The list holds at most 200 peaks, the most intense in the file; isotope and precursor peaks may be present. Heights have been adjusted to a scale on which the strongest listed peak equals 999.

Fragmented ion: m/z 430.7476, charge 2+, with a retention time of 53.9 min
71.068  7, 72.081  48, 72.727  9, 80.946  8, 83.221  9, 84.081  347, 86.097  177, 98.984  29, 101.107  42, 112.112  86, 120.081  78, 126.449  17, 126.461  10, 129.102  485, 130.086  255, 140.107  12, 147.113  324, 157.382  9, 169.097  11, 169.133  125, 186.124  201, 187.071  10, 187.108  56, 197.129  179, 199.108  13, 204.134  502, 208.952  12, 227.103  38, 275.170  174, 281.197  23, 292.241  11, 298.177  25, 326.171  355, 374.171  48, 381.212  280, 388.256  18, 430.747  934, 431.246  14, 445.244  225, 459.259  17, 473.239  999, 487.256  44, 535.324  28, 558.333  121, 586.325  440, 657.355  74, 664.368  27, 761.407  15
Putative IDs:
1) GKASELAGK (favoured)
2) PDLFLQK (outside chance)
The evidence is split between these peptides.
Assignments for the leading candidate: 84.081 imm K-NH3, 86.097 imm L/I, 101.107 imm K, 129.102 y1-H2O, 130.086 y1-NH3, 147.113 y1, 169.097 b2-NH3, 186.124 b2, 187.108 y2-NH3, 204.134 y2, 275.170 y3, 388.256 y4, 430.747 p(2+), 431.246 p(2+)+i, 445.244 a5, 473.239 b5, 586.325 b6, 657.355 b7

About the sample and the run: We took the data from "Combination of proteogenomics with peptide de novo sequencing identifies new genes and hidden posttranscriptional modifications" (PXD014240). Organism: Sordaria macrospora. Sample details: strain: R19027 (wild type); genotype: wild type; genome: PRJNA391581; material: mycelium; time: 7 days; medium: BMM liquid medium; method: trypsin digestion, pH 8. Proteolysis was carried out with trypsin.